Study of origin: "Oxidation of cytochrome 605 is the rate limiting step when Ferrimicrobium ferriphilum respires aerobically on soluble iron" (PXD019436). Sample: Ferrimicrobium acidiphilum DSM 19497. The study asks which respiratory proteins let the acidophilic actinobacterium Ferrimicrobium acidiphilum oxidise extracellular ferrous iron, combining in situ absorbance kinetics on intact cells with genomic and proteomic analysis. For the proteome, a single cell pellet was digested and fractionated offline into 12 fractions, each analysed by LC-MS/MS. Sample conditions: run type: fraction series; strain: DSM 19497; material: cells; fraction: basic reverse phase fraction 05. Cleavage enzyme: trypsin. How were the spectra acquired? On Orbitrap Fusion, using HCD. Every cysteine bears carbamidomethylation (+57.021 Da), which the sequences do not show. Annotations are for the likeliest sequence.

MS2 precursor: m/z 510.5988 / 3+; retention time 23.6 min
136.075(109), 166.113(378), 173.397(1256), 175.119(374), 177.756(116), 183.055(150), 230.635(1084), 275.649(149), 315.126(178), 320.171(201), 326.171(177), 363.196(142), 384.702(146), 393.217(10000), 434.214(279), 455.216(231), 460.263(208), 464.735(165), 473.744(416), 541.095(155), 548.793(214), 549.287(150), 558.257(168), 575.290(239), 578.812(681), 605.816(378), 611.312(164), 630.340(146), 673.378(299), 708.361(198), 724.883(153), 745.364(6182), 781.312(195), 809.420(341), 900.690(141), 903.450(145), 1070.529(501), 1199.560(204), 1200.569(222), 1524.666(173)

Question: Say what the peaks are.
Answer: y6++ 393.217; b6 745.364; y3++ 230.635; b9 1070.529; y10++ 605.816; y2++ 166.113; y1 175.119; b3 434.214; y4 575.290; internal PLDE 455.216; b10 M+1 1200.569; y9++ 548.793; y3 460.263; b10 1199.560; b2 320.171; internal DPL 326.171; y4-NH3 558.257; internal PLDER 611.312; b5 630.340; y6-NH3++ 384.702; immonium Y 136.075

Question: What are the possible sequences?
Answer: YRNPVDPLDERR (confident, 99%)

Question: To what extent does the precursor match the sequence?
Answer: The calculated m/z comes out at 510.5988, for an error of 0.0 ppm.